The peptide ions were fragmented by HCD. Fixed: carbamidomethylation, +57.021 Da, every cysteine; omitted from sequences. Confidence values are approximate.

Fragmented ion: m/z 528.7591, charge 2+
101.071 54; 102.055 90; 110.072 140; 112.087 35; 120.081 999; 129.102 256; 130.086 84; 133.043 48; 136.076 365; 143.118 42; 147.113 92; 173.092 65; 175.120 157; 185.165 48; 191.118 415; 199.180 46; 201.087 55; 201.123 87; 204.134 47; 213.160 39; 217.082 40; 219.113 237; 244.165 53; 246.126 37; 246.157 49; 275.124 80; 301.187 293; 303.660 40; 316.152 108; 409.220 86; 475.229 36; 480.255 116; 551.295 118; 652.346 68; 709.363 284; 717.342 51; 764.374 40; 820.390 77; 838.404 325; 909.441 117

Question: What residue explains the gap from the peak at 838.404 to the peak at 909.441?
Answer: The distance between the peaks is 71.037, which fits the residue mass of alanine (A), 71.037.

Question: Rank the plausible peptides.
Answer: FAEGTAAYAR (high)

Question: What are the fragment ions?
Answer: 102.06: imm(E), 112.09: imm(R-NH3), 120.08: imm(F), 136.08: imm(Y), 173.09: internal-TA, 175.12: y1, 191.12: a2, 201.09: internal-AE, 219.11: b2, 246.16: y2, 409.22: y3, 480.26: y4, 551.30: y5, 652.35: y6, 709.36: y7, 820.39: y8-H2O, 838.40: y8, 909.44: y9

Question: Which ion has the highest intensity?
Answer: m/z 120.081 represents imm(F), namely the immonium ion of phenylalanine.

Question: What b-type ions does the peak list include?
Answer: b2.